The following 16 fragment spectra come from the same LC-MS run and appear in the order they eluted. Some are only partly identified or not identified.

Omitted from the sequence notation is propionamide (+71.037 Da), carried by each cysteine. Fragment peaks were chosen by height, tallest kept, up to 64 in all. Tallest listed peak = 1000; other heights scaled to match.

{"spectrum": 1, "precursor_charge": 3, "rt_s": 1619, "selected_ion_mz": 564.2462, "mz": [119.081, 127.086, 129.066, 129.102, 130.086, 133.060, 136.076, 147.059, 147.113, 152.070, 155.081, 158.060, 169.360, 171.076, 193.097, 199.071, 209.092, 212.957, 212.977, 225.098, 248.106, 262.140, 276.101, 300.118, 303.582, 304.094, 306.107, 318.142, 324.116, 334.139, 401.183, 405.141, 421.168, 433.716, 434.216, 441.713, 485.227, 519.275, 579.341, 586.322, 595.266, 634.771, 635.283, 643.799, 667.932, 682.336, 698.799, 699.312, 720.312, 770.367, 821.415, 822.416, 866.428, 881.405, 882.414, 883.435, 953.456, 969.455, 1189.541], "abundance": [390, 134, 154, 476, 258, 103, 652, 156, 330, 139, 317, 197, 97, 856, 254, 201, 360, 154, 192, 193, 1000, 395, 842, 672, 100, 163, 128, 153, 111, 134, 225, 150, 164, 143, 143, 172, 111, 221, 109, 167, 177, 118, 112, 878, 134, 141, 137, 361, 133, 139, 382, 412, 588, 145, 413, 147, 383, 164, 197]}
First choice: TCEPGYSP(+15.99)SYKEDK
Probability correct: 0.45
Also possible: TCEP(+15.99)GYSPSYKEDK (0.25)
Measured neutral mass: 1689.717 Da
Identified fragments, taking the likeliest candidate:
- internal-PG-CO, 127.086
- y1-H2O, 129.102
- y1-NH3, 130.086
- Imm-Y, 136.076
- y1, 147.113
- internal-PG, 155.081
- a2, 248.106
- y2, 262.140
- b2, 276.101
- internal-CE, 304.094
- internal-PGY, 318.142
- b3, 405.141
- internal-GYSP(+15.99), 421.168
- y7++, 441.713
- y8++, 485.227
- y4, 519.275
- y10++, 595.266
- y11-NH3++, 635.283
- y11++, 643.799
- y5, 682.336
- y12-H2O++, 699.312
- y7, 882.414
- y8, 969.455
- y10, 1189.541

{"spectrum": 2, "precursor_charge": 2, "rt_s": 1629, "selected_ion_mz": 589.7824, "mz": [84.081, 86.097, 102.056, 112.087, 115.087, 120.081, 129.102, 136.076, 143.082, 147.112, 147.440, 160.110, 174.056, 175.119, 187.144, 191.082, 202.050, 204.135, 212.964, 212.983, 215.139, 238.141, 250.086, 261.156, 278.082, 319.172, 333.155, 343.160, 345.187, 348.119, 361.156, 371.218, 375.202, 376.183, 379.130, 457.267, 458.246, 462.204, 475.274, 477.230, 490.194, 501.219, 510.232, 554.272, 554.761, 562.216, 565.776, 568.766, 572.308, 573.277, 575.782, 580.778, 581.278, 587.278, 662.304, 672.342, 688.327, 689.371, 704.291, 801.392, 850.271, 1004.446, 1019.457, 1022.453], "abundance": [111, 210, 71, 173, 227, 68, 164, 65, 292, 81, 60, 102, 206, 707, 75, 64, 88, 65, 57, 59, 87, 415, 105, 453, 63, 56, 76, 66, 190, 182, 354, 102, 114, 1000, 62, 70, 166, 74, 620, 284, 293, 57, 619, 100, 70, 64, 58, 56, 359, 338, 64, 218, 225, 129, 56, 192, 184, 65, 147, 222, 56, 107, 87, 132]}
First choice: AAW(+31.99)EVDSGRR
Probability correct: 0.90
Also possible: -
PTMs: dioxidation on W3
Error: +2.2 ppm
Backbone bonds with an ion: 4 of 9
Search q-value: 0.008
Taxon: Bos taurus
Measured neutral mass: 1177.550 Da
Identified fragments:
- Imm-E, 102.056
- Imm-R-NH3, 112.087
- a2, 115.087
- b2, 143.082
- y1, 175.119
- a3, 333.155
- y6++, 345.187
- internal-W(+31.99)E, 348.119
- y3-NH3, 371.218
- y4-H2O, 457.267
- y4-NH3, 458.246
- y4, 475.274
- b4, 490.194
- y8-NH3++, 510.232
- internal-W(+31.99)EVD, 562.216
- y5-NH3, 573.277
- p-H2O++, 580.778
- p-H2O++ iso1, 581.278
- y6-NH3, 672.342
- y6, 689.371
- b6, 704.291
- y7-NH3, 801.392
- b9, 1004.446
- y8-NH3, 1019.457

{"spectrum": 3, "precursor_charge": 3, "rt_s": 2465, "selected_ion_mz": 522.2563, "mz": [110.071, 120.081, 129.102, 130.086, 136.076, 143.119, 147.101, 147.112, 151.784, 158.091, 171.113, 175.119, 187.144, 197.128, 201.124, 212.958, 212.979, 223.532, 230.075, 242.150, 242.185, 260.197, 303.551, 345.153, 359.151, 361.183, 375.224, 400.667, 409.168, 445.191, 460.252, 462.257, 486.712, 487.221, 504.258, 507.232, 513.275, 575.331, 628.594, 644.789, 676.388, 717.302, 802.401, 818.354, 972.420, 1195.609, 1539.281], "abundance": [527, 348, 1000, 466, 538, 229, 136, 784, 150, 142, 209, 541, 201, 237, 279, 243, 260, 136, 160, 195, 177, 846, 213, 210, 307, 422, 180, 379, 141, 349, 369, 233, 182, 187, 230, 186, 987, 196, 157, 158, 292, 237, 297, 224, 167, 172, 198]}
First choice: H(+15.99)RDYETATLSDIK
Probability correct: 0.70
Also possible: -
Measured neutral mass: 1563.747 Da
Identified fragments:
- Imm-H, 110.071
- y1-H2O, 129.102
- y1-NH3, 130.086
- Imm-Y, 136.076
- y1, 147.112
- internal-LS, 201.124
- y2-H2O, 242.185
- y2, 260.197
- b5++, 359.151
- y3, 375.224
- b6-H2O++, 400.667
- b7++, 445.191
- y4, 462.257
- b8-H2O++, 486.712
- y5, 575.331
- y6, 676.388
- b5, 717.302
- b6, 818.354
- b8-H2O, 972.420

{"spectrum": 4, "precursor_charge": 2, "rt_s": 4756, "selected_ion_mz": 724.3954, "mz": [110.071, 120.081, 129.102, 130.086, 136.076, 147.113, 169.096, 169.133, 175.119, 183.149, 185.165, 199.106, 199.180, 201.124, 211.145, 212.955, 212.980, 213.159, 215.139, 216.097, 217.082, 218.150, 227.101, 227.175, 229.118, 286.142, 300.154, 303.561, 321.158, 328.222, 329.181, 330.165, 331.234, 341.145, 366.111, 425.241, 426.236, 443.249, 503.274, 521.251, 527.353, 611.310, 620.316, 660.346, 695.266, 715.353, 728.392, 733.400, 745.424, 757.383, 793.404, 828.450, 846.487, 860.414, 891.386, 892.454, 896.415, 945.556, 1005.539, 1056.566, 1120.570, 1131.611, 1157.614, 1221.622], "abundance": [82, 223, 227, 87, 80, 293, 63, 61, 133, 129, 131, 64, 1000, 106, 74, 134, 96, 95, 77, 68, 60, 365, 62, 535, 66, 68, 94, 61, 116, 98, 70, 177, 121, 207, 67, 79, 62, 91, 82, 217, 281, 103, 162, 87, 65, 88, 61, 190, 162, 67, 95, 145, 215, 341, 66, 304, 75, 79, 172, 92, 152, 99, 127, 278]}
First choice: ILTDIM(+15.99)W(+31.99)PVIAK
Probability correct: 0.90
Also possible: -
PTMs: oxidation on M6 and dioxidation on W7
Error: -2.1 ppm
Backbone bonds with an ion: 9 of 11
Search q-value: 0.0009
Taxon: Bos taurus
Measured neutral mass: 1446.776 Da
Identified fragments:
- y1-H2O, 129.102
- y1-NH3, 130.086
- y1, 147.113
- internal-VI-CO, 185.165
- a2, 199.180
- y2-NH3, 201.124
- internal-VI, 213.159
- internal-LT, 215.139
- internal-TD, 217.082
- y2, 218.150
- b2, 227.175
- internal-DI, 229.118
- b3, 328.222
- internal-LTD, 330.165
- y3, 331.234
- internal-M(+15.99)W(+31.99), 366.111
- b4-H2O, 425.241
- b4, 443.249
- y8++, 503.274
- y5, 527.353
- y10++, 611.310
- y6-NH3, 728.392
- y6, 745.424
- y7, 892.454
- y8, 1005.539
- y9-CH4SO, 1056.566
- y9, 1120.570
- y10-CH4SO, 1157.614
- y10, 1221.622

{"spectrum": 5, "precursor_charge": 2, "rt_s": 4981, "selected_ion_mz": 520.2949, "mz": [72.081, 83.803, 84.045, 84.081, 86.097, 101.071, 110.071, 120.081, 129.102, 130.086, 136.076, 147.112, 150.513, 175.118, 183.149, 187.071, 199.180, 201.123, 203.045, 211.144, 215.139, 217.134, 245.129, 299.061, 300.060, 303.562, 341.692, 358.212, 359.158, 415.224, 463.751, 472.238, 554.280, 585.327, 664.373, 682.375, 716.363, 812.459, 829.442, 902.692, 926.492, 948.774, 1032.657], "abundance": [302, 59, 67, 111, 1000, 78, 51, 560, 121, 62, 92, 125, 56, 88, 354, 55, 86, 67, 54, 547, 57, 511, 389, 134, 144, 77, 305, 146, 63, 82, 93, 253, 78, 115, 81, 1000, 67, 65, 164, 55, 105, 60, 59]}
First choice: LPFPIID(-18.01)DK
Probability correct: 0.45
Also possible: LPFPIIDD(-18.01)K (0.45)
Measured neutral mass: 1038.575 Da
Identified fragments, taking the likeliest candidate:
- Imm-K-NH3, 84.081
- Imm-L/I, 86.097
- Imm-F, 120.081
- y1-H2O, 129.102
- y1-NH3, 130.086
- y1, 147.112
- a2, 183.149
- b2, 211.144
- internal-PF-CO, 217.134
- internal-PF, 245.129
- y6++, 341.692
- b3, 358.212
- y3, 359.158
- y7++, 415.224
- y8++, 463.751
- y4, 472.238
- y5, 585.327
- y6-H2O, 664.373
- y6, 682.375
- y7, 829.442
- y8, 926.492

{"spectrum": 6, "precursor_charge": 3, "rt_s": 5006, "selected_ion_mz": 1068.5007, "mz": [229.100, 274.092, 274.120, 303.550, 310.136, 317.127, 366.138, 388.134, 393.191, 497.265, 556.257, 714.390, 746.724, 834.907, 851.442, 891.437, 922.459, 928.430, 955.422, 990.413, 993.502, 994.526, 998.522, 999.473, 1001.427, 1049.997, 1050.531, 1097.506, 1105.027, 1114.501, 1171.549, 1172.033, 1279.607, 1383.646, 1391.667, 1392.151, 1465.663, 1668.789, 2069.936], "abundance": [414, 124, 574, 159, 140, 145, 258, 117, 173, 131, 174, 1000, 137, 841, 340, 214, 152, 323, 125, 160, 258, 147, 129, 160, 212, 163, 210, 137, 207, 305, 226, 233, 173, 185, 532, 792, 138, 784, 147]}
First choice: AAMFPETLDEGMQ(+0.98)IPSTQFDAAHPTNVQR
Probability correct: 0.85
Also possible: -
PTMs: deamidation on Q13
Error: +3.2 ppm
Backbone bonds with an ion: 10 of 28
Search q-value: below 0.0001
Taxon: Bos taurus
Measured neutral mass: 3202.480 Da
Identified fragments:
- b3, 274.120
- y9++, 497.265
- internal-PETLD, 556.257
- y6, 714.390
- y15++, 834.907
- y7, 851.442
- y16++, 891.437
- y9, 993.502
- y19++, 1049.997
- y20++, 1114.501
- y21++, 1172.033
- y25-NH3++, 1383.646
- y25++, 1392.151
- y26++, 1465.663
- y15, 1668.789

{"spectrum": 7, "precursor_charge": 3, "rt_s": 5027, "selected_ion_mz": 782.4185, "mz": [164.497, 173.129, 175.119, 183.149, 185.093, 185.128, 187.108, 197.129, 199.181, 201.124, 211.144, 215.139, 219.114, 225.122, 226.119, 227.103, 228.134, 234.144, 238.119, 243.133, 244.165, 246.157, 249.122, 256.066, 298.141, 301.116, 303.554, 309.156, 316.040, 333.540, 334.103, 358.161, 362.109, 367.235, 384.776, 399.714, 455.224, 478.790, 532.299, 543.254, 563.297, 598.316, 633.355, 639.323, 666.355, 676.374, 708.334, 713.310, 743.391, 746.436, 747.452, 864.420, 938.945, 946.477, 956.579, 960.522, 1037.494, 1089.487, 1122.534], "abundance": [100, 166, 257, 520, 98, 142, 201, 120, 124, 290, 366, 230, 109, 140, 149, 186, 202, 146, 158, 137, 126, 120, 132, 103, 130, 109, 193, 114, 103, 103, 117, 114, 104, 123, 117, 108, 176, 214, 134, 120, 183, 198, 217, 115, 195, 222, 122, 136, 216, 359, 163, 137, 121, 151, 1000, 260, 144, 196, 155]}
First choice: ALEQGVELSGSSMVPILTAVQSK at M+1
Probability correct: 0.90
Also possible: -
PTMs: none
Backbone bonds with an ion: 6 of 22
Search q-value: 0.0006
Taxon: Bos taurus
Measured neutral mass: 2344.234 Da (M+1 peak)
Identified fragments:
- b2, 185.128
- y2, 234.144
- y9++, 478.790
- b6, 598.316
- y6, 633.355
- y7, 746.436
- y9, 956.579

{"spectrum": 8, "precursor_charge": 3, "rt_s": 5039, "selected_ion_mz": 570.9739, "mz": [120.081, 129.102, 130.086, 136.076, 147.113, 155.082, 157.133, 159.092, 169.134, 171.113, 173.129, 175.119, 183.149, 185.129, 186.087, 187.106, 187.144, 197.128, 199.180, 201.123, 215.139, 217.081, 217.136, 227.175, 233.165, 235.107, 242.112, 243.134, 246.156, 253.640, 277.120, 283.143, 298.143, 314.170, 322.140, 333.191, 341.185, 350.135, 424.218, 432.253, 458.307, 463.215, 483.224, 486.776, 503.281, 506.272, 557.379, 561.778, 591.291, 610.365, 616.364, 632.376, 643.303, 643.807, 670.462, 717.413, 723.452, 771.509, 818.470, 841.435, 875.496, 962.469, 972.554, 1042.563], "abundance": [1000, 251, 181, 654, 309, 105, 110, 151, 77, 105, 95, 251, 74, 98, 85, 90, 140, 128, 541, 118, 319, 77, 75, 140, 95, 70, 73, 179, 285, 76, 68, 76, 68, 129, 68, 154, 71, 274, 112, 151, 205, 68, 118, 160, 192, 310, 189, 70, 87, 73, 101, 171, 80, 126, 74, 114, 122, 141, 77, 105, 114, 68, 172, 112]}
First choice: LISDFYPGSVTVVWK
Probability correct: 0.99
Also possible: -
PTMs: none
Error: -1.7 ppm
Backbone bonds with an ion: 8 of 14
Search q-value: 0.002
Measured neutral mass: 1709.900 Da
Specificity: one end was not made by the enzyme
Identified fragments:
- Imm-F, 120.081
- y1-H2O, 129.102
- y1-NH3, 130.086
- Imm-Y, 136.076
- y1, 147.113
- Imm-W, 159.092
- a2, 199.180
- b2, 227.175
- internal-PGS, 242.112
- y2, 333.191
- internal-SDF, 350.135
- y3, 432.253
- internal-ISDF, 463.215
- y9++, 486.776
- y5, 632.376
- y7, 818.470
- y8, 875.496
- b9-H2O, 962.469
- y9, 972.554

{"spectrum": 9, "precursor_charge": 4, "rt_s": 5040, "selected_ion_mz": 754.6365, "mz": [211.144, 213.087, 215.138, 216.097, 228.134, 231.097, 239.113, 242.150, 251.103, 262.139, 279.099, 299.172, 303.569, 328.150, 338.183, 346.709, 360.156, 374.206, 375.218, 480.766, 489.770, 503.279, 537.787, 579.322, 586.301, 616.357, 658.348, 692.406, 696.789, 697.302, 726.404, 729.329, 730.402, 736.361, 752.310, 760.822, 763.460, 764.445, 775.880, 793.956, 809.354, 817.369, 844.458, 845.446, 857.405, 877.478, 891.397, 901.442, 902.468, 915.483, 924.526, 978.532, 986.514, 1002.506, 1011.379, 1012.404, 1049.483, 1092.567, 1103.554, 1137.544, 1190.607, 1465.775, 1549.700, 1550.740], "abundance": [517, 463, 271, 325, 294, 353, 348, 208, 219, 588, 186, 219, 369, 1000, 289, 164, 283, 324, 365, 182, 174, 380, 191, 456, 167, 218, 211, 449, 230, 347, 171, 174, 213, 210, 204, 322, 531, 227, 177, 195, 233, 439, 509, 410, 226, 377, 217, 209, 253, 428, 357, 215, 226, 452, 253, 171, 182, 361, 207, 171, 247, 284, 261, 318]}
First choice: THVLQLANTNPLYPDFSTSANNIQIDK at M+1
Probability correct: 0.99
Also possible: -
PTMs: none
Backbone bonds with an ion: 19 of 26
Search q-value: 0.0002
Taxon: Bos taurus
Measured neutral mass: 3014.517 Da (M+1 peak)
Identified fragments:
- b2, 239.113
- y2, 262.139
- internal-LAN, 299.172
- b3, 338.183
- b6++, 346.709
- internal-PDF, 360.156
- internal-PLY, 374.206
- y3, 375.218
- b9-H2O++, 480.766
- b9++, 489.770
- y4, 503.279
- b10-H2O++, 537.787
- b5, 579.322
- y5, 616.357
- b6, 692.406
- y6, 730.402
- b7, 763.460
- y7, 844.458
- b8, 877.478
- y8, 915.483
- b9, 978.532
- y9, 1002.506
- b10, 1092.567
- y10, 1103.554
- y11, 1190.607
- b13, 1465.775

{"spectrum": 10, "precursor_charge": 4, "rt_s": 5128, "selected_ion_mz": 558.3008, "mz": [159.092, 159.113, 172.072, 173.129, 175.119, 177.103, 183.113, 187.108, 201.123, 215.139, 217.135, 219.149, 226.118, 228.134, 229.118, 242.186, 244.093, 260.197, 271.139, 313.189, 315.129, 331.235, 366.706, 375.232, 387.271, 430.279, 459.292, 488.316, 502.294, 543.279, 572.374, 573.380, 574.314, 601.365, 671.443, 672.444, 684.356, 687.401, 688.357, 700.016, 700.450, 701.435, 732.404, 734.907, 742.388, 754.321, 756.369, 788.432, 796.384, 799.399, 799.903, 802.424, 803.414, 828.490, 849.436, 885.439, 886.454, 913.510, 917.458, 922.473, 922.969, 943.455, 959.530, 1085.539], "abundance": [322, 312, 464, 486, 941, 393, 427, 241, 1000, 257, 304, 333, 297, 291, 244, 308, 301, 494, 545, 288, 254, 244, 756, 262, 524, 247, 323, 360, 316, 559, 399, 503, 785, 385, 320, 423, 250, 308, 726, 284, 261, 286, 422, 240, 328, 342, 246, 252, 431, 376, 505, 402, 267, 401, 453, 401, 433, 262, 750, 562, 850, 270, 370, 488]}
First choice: LSVGLEDKQDLLDDLDQALK at M+2
Probability correct: 0.90
Also possible: -
PTMs: none
Backbone bonds with an ion: 9 of 19
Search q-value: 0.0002
Measured neutral mass: 2229.174 Da (M+2 peak)
Identified fragments:
- a2, 173.129
- b2-H2O, 183.113
- b2, 201.123
- y2-H2O, 242.186
- y2, 260.197
- internal-QAL, 313.189
- internal-DQA, 315.129
- y3, 331.235
- y4, 459.292
- b10++, 543.279
- y5, 574.314
- y6, 687.401
- y7, 802.424
- b16++, 885.439
- y8, 917.458
- b10, 1085.539

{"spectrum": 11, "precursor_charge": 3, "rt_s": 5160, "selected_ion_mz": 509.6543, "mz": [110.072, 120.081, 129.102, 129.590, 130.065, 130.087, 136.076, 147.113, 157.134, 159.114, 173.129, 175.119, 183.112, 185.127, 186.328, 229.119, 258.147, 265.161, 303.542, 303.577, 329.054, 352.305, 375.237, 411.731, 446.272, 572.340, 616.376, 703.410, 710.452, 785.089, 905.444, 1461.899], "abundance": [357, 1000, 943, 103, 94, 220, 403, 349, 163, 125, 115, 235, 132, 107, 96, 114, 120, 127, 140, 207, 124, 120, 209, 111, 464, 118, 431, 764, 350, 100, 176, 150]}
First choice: KVAIIGAGISGLASIR at M+1
Probability correct: 0.90
Also possible: -
PTMs: none
Backbone bonds with an ion: 6 of 15
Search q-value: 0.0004
Taxon: Bos taurus
Measured neutral mass: 1525.941 Da (M+1 peak)
Identified fragments:
- y1, 175.119
- y3, 375.237
- y4, 446.272
- y6, 616.376
- y7, 703.410
- b8, 710.452

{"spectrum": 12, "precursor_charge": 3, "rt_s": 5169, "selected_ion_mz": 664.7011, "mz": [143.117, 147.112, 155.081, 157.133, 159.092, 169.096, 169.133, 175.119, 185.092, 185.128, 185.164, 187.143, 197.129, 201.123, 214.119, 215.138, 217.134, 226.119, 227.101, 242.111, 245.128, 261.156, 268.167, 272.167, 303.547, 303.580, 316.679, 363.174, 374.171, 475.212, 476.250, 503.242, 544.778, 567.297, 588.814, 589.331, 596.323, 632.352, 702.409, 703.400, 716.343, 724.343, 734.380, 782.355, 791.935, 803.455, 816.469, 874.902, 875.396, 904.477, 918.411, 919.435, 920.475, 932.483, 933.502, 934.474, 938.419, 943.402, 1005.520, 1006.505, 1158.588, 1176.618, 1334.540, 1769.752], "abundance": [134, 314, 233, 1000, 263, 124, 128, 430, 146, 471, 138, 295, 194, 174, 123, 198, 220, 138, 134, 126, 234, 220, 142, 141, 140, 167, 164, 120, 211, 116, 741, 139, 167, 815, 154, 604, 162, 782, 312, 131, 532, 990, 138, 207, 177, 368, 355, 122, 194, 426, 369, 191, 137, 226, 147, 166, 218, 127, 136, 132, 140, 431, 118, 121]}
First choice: ALPQHLK(+27.99)PFETLLSQNK
Probability correct: 0.85
Also possible: -
PTMs: formylation on K7
Error: -1.3 ppm
Backbone bonds with an ion: 9 of 16
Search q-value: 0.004
Measured neutral mass: 1991.081 Da
Identified fragments:
- y1, 147.112
- a2, 157.133
- b2, 185.128
- y2, 261.156
- internal-PQH, 363.174
- internal-PFE, 374.171
- y4, 476.250
- y10++, 588.814
- y5, 589.331
- internal-PQHLK(+27.99), 632.352
- y6, 702.409
- y13++, 791.935
- y7, 803.455
- b7, 816.469
- y15++, 904.477
- y10, 1176.618

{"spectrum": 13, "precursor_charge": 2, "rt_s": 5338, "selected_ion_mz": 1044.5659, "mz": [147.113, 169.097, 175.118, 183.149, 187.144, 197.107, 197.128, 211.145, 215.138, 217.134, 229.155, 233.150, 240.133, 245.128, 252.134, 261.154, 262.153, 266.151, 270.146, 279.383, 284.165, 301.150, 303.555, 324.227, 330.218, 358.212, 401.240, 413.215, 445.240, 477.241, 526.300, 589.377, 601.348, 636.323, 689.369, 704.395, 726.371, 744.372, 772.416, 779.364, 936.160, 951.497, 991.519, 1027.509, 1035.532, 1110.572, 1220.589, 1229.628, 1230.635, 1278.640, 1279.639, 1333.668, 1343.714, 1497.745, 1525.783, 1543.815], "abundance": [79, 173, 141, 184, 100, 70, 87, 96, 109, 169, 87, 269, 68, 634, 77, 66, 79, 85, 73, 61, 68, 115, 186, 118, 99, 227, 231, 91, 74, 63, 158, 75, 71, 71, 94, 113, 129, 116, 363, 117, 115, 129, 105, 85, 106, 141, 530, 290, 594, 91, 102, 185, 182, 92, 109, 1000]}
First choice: SVPFLPLLGGCIDDTILSR at M+1
Probability correct: 0.90
Also possible: -
PTMs: only the fixed ones
Backbone bonds with an ion: 8 of 18
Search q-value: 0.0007
Taxon: Bos taurus
Measured neutral mass: 2087.117 Da (M+1 peak)
Identified fragments:
- b2-H2O, 169.097
- y1, 175.118
- internal-LP-CO, 183.149
- internal-TI-CO, 187.144
- internal-VP, 197.128
- internal-LP, 211.145
- internal-TI, 215.138
- y2-NH3, 245.128
- y2, 262.153
- b3-H2O, 266.151
- b3, 284.165
- internal-LPL, 324.227
- y3-NH3, 358.212
- b4-H2O, 413.215
- b5-H2O, 526.300
- y5, 589.377
- y6, 704.395
- y14++, 772.416
- p-NH3++, 1035.532
- y11, 1220.589
- y12, 1333.668
- y14-H2O, 1525.783
- y14, 1543.815

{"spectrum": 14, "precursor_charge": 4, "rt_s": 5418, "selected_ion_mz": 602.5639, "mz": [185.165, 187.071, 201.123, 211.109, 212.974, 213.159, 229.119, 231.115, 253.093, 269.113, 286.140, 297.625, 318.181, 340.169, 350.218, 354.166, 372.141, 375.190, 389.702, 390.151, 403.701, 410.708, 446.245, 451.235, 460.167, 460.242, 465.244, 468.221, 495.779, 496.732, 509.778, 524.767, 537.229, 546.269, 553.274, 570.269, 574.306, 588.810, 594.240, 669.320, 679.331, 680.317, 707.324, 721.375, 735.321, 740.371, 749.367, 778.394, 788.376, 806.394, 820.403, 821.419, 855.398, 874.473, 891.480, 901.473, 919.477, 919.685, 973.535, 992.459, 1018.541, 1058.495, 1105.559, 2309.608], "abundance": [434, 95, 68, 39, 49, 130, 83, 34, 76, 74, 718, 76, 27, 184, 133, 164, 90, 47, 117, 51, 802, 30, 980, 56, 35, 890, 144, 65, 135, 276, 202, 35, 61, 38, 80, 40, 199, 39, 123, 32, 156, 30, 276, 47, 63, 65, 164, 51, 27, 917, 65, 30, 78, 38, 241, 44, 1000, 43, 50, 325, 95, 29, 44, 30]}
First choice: no peptide assigned
Measured neutral mass: 2406.226 Da

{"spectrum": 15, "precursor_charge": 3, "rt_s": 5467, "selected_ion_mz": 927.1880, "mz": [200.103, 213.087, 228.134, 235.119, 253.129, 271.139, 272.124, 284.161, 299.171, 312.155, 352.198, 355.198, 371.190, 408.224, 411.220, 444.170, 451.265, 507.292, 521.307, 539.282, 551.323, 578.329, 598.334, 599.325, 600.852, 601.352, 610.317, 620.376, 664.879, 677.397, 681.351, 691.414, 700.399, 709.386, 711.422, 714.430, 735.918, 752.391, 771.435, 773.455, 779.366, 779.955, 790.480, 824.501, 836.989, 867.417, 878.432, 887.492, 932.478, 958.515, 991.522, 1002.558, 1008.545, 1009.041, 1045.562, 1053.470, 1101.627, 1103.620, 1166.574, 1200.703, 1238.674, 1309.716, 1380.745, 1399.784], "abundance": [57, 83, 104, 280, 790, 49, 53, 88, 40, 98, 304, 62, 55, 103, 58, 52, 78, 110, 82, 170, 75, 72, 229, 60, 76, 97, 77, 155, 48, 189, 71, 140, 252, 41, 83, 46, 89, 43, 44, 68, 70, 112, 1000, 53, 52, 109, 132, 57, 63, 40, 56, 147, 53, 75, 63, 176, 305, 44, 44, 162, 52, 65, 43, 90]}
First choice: LPPNVVAVPDVVQAAADADILIFVVPH
Probability correct: 0.98
Also possible: -
PTMs: none
Error: +3.7 ppm
Backbone bonds with an ion: 16 of 26
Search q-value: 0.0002
Taxon: Bos taurus
Measured neutral mass: 2778.542 Da
Specificity: one end was not made by the enzyme
Identified fragments:
- internal-QA, 200.103
- internal-PD, 213.087
- internal-VQ, 228.134
- y2-H2O, 235.119
- y2, 253.129
- internal-QAA, 271.139
- internal-VQA, 299.171
- internal-VPD, 312.155
- y3, 352.198
- internal-PPNV, 408.224
- internal-VPDV, 411.220
- y4, 451.265
- internal-PPNVV, 507.292
- b5, 521.307
- internal-PDVVQ, 539.282
- internal-PPNVVA, 578.329
- y5, 598.334
- internal-PDVVQA, 610.317
- b6, 620.376
- b7, 691.414
- y6, 711.422
- b8-NH3, 773.455
- b8, 790.480
- y7, 824.501
- b10, 1002.558
- b11, 1101.627
- b12, 1200.703
- y11, 1238.674
- y12, 1309.716
- y13, 1380.745
- b14, 1399.784

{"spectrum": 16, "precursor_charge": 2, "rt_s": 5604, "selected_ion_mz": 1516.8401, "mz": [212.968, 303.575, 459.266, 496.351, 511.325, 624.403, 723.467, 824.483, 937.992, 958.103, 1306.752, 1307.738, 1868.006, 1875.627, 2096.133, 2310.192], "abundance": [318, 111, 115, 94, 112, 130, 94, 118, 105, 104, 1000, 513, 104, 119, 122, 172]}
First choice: IVAVIGAVVDVQ(+0.98)FDEGLPPILNALEVQGR
Probability correct: 0.30
Also possible: IVAVIGAVVDVQFDEGLPPILN(+0.98)ALEVQGR (0.10)
Measured neutral mass: 3031.666 Da
Identified fragments, taking the likeliest candidate:
- y4, 459.266
- b5, 496.351
- b7, 624.403
- b8, 723.467
- y12, 1306.752
- y17, 1868.006
- y19, 2096.133
- y21, 2310.192

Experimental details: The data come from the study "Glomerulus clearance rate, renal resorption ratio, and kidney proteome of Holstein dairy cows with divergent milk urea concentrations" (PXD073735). Organism(s): Bos taurus. Cleavage enzyme: trypsin. For these measurements the instrument was Q Exactive HF.